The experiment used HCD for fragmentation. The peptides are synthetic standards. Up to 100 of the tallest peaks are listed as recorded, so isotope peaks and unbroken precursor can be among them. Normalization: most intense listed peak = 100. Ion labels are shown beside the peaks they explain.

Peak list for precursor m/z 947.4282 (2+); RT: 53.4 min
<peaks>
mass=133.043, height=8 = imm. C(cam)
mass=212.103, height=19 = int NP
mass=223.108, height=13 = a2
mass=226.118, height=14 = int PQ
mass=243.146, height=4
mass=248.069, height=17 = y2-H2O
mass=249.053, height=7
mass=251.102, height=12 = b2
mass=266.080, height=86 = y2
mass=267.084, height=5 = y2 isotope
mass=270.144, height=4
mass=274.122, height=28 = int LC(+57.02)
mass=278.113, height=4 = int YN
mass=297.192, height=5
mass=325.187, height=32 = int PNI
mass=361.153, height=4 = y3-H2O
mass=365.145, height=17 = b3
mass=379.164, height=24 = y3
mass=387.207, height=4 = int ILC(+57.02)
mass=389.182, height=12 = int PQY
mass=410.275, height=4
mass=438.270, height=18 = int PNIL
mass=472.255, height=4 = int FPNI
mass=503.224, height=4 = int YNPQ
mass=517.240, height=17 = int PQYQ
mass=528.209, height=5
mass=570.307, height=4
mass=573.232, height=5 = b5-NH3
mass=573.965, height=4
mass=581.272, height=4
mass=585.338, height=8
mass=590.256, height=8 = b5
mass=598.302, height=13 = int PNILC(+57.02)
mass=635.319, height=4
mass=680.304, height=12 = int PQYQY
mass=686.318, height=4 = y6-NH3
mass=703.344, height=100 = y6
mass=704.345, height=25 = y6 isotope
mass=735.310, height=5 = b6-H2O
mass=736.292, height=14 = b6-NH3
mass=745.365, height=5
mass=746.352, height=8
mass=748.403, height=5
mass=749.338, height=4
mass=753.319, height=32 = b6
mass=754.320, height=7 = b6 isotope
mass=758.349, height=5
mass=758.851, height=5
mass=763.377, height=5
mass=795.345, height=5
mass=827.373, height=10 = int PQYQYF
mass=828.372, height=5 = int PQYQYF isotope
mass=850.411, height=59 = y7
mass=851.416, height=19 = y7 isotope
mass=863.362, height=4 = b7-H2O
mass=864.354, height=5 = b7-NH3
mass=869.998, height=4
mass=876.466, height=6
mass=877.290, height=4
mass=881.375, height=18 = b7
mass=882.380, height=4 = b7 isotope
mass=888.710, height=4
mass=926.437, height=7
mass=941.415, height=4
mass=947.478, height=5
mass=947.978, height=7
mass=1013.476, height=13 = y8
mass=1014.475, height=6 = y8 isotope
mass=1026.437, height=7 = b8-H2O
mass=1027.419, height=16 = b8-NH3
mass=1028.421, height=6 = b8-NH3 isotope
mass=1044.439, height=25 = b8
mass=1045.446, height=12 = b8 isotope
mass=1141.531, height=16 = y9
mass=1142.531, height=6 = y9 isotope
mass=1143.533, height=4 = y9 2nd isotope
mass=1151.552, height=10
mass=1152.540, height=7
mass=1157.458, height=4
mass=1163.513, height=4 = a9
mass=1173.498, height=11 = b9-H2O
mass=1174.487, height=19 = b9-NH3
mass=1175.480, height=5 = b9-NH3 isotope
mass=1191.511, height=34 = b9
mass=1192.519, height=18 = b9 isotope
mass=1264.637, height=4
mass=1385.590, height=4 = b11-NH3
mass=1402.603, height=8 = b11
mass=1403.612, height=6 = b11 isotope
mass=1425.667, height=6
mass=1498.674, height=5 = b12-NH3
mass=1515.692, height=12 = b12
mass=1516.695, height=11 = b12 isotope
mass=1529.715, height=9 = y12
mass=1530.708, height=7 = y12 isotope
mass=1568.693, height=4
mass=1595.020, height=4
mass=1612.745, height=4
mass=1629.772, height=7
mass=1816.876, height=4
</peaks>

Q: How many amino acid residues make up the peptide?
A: A total of 15 residues.

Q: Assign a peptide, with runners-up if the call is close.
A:
* SYNPQYQYFPNILC(+57.02)S | confident

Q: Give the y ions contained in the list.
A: y2, y3, y6, y7, y8, y9 and y12.